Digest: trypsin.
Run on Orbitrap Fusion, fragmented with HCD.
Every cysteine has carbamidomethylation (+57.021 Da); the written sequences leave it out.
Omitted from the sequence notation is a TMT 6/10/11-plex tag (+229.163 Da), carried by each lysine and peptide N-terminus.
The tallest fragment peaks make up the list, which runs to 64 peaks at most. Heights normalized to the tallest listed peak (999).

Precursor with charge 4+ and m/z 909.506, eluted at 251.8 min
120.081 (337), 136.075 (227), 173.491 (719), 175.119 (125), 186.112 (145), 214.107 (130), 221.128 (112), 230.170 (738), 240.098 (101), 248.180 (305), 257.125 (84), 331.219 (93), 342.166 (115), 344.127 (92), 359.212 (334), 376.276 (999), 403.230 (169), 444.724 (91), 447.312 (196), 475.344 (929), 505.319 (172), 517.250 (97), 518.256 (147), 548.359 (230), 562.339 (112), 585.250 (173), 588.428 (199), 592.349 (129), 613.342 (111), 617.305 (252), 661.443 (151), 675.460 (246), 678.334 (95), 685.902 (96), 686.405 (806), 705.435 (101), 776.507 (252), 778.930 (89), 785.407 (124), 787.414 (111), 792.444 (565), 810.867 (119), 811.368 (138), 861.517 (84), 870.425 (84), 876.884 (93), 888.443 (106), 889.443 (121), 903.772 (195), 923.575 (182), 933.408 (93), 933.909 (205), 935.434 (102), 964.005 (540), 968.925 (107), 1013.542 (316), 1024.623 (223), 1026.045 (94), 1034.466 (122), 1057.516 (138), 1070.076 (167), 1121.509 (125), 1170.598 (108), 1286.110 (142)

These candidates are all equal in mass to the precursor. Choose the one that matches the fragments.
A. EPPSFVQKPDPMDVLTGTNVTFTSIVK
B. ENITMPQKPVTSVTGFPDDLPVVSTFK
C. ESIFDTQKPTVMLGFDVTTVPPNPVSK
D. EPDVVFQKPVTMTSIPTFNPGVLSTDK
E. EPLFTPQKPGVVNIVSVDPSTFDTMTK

A (EPPSFVQKPDPMDVLTGTNVTFTSIVK). How many b and y ions match? 14 for A, 2 for B, 2 for C, 3 for D and 3 for E.

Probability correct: 99%
Peaks accounted for: 376.28 -> y1 | 475.34 -> y2 | 588.43 -> y3 | 675.46 -> y4 | 776.51 -> y5 | 923.58 -> y6 | 1024.62 -> y7 | 359.21 -> b1 | 787.41 -> b5 | 686.41 -> b8++ | 792.44 -> b10++ | 964.01 -> b13++ | 1013.54 -> b14++ | 1070.08 -> b15++ | 331.22 -> a1 | 344.13 -> DPM internal | 120.08 -> imm(F) | 230.17 -> tag ion